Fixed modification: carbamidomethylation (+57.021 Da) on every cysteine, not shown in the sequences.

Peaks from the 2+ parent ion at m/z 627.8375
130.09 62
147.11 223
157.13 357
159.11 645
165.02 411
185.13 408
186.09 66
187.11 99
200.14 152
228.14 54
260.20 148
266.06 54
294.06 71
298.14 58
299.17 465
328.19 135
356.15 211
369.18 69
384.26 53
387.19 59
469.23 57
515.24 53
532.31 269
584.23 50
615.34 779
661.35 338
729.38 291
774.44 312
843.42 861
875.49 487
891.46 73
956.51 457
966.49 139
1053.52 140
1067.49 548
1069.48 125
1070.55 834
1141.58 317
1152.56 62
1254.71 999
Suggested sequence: IANLNNPEEIK
Match probability: 0.99
Mods: none; Calculated mass: 1253.6616 Da; Error: -0.9 ppm; Explained intensity: 54%; Bond coverage: 8 of 10; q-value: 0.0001; Organism: Trichoplusia ni; Order taken from the database: P7-E9
Ions assigned: {"147.11": "y1", "260.20": "y2", "615.34": "y5", "729.38": "y6", "843.42": "y7", "956.51": "y8", "1070.55": "y9", "1141.58": "y10", "185.13": "b2", "299.17": "b3", "130.09": "y1-NH3", "1053.52": "y9-NH3", "157.13": "a2", "186.09": "internal AN", "200.14": "internal NL-CO", "228.14": "internal NL", "356.15": "internal PEE", "469.23": "internal PEEI"}

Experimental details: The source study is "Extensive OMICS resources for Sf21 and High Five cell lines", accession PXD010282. The study covers Spodoptera frugiperda and Trichoplusia ni. Conditions of this sample: strain: High Five; material: cells; extract: tryptic peptides, high pH reversed-phase prefractionated; method: MaxQuant Andromeda peak list, HCD FTMS. Proteolytic enzyme: trypsin. Fragments with a clear isotope pattern were recalculated as singly charged ions.